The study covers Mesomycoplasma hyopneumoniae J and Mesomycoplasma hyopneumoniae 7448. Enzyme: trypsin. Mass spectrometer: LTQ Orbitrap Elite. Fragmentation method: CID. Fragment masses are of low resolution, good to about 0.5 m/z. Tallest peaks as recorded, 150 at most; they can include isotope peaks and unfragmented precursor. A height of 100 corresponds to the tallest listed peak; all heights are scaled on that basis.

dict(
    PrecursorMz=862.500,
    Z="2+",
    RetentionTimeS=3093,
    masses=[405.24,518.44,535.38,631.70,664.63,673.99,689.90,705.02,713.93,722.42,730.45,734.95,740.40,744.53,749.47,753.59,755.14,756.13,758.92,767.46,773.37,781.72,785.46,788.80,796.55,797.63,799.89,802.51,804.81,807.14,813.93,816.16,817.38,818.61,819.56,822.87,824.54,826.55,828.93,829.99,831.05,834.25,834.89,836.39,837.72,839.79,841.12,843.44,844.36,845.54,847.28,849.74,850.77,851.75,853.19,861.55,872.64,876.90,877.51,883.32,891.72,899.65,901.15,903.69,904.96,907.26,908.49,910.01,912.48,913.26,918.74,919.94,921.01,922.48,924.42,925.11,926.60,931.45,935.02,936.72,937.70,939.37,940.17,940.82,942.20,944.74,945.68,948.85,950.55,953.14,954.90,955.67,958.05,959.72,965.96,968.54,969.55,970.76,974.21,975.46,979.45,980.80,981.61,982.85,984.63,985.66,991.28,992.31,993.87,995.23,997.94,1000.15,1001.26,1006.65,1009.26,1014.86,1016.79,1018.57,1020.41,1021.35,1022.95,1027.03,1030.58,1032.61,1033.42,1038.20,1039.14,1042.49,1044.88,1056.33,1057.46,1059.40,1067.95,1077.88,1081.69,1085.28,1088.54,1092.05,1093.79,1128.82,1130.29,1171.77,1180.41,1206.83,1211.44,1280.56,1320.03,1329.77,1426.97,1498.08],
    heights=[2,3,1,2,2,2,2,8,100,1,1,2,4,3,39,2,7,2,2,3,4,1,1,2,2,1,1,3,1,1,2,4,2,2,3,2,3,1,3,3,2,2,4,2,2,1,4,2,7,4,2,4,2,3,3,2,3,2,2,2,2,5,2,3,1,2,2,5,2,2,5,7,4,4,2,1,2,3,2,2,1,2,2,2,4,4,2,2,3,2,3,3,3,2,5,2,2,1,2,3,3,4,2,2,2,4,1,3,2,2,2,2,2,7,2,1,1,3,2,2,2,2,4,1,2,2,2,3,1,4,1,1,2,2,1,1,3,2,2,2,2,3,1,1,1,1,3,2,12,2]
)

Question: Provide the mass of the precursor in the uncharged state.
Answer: Multiplying (m/z − 1.00728) by 2 gives a neutral mass of 1722.985 Da.

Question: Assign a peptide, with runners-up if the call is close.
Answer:
- LLAPGTDAIQLLIEEK (0.99)

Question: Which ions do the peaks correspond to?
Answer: y13++ = 713.93; y14++ = 749.47; y13 = 1426.97; y13-H2O++ = 705.02; y8 = 985.66; b13 = 1320.03; y10 = 1171.77; y4 = 518.44; y7 = 872.64; y6 = 744.53; y12 = 1329.77

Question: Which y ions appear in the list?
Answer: y4, y6, y7, y8, y10, y12, y13 and y14.

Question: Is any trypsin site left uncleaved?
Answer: No missed sites.